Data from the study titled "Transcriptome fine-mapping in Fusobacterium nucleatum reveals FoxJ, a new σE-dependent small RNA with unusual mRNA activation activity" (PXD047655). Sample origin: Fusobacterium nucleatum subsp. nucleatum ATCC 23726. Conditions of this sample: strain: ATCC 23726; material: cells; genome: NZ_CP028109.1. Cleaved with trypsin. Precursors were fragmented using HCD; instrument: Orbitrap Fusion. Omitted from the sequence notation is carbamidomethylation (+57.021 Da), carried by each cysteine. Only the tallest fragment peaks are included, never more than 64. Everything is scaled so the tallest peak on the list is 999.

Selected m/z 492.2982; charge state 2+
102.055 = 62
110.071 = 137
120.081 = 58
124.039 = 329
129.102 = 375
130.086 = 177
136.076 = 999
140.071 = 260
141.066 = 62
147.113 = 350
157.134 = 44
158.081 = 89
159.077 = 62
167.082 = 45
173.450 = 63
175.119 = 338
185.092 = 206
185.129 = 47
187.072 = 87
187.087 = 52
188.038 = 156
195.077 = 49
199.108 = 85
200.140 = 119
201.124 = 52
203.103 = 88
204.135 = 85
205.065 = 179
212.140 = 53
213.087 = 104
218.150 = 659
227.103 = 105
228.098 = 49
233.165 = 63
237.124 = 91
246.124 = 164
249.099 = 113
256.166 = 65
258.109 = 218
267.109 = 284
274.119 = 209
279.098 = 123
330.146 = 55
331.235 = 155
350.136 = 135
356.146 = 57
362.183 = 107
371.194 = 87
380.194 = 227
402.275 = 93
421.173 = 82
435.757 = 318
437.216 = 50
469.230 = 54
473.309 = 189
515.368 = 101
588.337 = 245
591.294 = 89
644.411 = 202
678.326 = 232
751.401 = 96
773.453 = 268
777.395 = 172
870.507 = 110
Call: LPEEIVKR
Confidence: probable, 90%
Could also be: none found
Modified residues: none
Theoretical neutral mass: 982.5811 Da
Share of listed intensity explained: 14%
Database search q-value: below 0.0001
Neutral mass: 982.582 Da
Matched peaks: 102.055 -> E immonium; 175.119 -> y1+; 435.757 -> y7++; 469.230 -> b4+; 515.368 -> y4+; 644.411 -> y5+; 773.453 -> y6+; 870.507 -> y7+
Further peaks fit a co-eluting peptide: ETYDAALAK (2+), giving 147.113 -> y1+; 218.150 -> y2+; 331.235 -> y3+; 473.309 -> y5+; 588.337 -> y6+; 751.401 -> y7+